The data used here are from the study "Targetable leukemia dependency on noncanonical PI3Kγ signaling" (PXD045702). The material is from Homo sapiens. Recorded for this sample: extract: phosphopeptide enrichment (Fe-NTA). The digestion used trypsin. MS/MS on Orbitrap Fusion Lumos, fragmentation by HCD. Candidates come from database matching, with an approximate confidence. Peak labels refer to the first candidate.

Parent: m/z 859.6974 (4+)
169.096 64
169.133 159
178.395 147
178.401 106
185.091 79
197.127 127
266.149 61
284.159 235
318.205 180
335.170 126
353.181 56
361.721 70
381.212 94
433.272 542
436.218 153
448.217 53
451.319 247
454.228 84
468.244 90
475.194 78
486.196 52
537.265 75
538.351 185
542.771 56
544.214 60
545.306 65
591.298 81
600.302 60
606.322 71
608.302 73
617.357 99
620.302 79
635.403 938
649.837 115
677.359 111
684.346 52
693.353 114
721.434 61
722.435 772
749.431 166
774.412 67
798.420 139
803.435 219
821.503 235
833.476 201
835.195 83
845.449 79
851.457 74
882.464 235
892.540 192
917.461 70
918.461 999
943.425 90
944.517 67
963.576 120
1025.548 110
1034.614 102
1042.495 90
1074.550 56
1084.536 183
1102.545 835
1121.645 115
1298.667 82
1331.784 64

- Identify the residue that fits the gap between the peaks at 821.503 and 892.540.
  The difference is 71.037, which corresponds to alanine (A), residue mass 71.037.

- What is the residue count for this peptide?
  A total of 28 residues.

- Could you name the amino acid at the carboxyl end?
  Lysine [K].

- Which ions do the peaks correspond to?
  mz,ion
451.319,y(1) +K[+304.2071]
538.351,y(2) +S
635.403,y(3) +P
318.205,y(3)++
722.435,y(4) +S
361.721,y(4)++
821.503,y(5) +V
892.540,y(6) +A
963.576,y(7) +A
1034.614,y(8) +A
1121.645,y(9) +S
1331.784,y(11) +PL
798.420,y(13)++ +PS[+79.9663]
882.464,y(15)++ +PA
433.272,b(1) +[+304.2071]-Q
617.357,b(3) +PS
803.435,b(4) +W
918.461,b(5) +D
1102.545,b(7) +PS
1298.667,b(9) +PV
749.431,y(13)-H3PO4++
833.476,y(15)-H3PO4++
1084.536,b(7)-H2O
1074.550,a(7)
835.195,precursor-H3PO4++++
169.096,int PA
169.133,int PV-CO
185.091,int PS
197.127,int PV
266.149,int PAP
284.159,int SPV
381.212,int PSPV
468.244,int PSPVS
475.194,int PS[+79.9663]PL
486.196,int PSWD

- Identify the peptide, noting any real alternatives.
  [+304.2071]-QPSWDPSPVSSTVPAPS[+79.9663]PLSAAAVSPSK[+304.2071]
How sure: very strong

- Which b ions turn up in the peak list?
  b1, b3, b4, b5, b7 and b9.